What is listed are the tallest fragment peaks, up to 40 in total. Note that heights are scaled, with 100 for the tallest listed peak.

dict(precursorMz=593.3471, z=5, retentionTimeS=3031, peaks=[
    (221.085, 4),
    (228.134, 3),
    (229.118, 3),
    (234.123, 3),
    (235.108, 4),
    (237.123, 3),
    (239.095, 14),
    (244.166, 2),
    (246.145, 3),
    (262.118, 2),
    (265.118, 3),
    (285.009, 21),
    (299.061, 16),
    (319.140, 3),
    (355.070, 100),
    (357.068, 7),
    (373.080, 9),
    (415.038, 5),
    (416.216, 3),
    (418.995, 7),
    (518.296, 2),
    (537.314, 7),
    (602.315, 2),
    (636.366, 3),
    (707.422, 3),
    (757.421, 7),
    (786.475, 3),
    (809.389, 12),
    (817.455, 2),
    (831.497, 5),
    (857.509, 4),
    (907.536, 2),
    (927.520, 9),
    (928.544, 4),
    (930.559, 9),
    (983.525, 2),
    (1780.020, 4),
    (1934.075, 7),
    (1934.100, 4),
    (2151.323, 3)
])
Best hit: TAKDVSPKPVVVKYGLNHVVSLIENKK (prob. 0.60)
Labelled peaks: y4 at 518.296; y7 at 831.497; y8 at 930.559; b4 at 416.216; b6 at 602.315; b18 at 1934.075; b17-NH3 at 1780.020

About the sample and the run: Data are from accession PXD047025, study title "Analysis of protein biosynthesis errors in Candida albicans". The sample comes from Candida albicans. Sample details: strain: T0; genotype: wild type; material: cells; medium: YPD; time: exponential phase (OD 1.0-1.5). Proteins were digested with trypsin. The experiment used Q Exactive as its mass spectrometer.